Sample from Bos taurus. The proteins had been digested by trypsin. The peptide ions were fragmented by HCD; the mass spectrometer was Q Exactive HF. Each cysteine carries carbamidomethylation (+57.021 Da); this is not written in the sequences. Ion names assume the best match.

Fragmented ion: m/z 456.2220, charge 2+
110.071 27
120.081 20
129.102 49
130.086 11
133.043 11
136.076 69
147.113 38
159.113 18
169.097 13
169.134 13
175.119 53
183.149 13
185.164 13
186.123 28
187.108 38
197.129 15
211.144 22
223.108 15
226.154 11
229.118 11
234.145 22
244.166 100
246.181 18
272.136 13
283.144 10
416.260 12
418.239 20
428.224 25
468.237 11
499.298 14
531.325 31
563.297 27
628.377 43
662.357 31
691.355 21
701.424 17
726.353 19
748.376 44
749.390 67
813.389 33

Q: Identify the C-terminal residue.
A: Residue: arginine (R).

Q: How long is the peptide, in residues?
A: It has 8 residues.

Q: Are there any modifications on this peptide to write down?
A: No, none to report.

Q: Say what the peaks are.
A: 175.119: y1 +R | 418.239: y4 +SGV | 531.325: y5 +L | 691.355: y6 +C | 748.376: y7 +G | 133.043: immonium C(cam) | 136.076: immonium Y

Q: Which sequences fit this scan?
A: YGCLSGVR - firm

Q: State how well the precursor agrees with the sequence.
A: m/z (calc) = 456.2238; error = -4.0 ppm.

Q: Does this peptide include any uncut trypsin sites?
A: No.

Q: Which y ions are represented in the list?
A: y1, y4, y5, y6 and y7.

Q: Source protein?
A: Protein RCC2 (RCC2, A6QL85), residues 140 to 147.